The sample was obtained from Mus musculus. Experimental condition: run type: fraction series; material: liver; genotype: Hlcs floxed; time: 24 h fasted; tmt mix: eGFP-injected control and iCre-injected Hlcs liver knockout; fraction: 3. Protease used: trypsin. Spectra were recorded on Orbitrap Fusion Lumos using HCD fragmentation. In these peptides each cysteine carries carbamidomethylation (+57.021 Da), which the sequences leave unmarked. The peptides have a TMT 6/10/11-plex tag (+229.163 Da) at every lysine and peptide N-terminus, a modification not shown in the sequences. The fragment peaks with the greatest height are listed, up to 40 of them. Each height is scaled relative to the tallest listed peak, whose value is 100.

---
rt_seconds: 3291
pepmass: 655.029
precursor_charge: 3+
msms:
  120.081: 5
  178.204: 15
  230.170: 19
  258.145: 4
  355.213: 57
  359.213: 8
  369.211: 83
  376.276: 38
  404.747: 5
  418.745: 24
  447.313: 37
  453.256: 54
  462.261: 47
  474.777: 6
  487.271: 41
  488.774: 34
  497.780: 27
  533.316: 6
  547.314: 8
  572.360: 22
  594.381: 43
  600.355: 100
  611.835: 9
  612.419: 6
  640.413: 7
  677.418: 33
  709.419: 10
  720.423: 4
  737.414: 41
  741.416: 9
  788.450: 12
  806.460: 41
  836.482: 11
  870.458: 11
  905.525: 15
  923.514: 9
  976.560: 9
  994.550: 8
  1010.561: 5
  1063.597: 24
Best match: EQLHVSAVEM[+15.9949]FAK (confidence 0.99)
Modifications: oxidation on M10
Molecular formula: C82[13C]8H145N19[15N]2O25S
Theoretical neutral mass: 1962.0650 Da
Matched intensity: 87%
Bond coverage: 12 of 12
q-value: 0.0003
Protein match: Tetratricopeptide repeat protein 38 (Ttc38, A3KMP2)
Residues: 105-117
Protein's organism: Mus musculus
Order taken from the database: none
Peak assignments: 376.276 y1 | 447.313 y2 | 594.381 y3 | 741.416 y4 | 870.458 y5 | 359.213 b1 | 487.271 b2 | 600.355 b3 | 737.414 b4 | 369.211 b4 2+ | 836.482 b5 | 418.745 b5 2+ | 923.514 b6 | 462.261 b6 2+ | 994.550 b7 | 497.780 b7 2+ | 547.314 b8 2+ | 611.835 b9 2+ | 677.418 y4-CH4SO | 806.460 y5-CH4SO | 905.525 y6-CH4SO | 976.560 y7-CH4SO | 1063.597 y8-CH4SO | 453.256 b6-H2O 2+ | 488.774 b7-H2O 2+ | 572.360 a3 | 709.419 a4 | 258.145 VSA internal | 120.081 imm F | 230.170 intact tag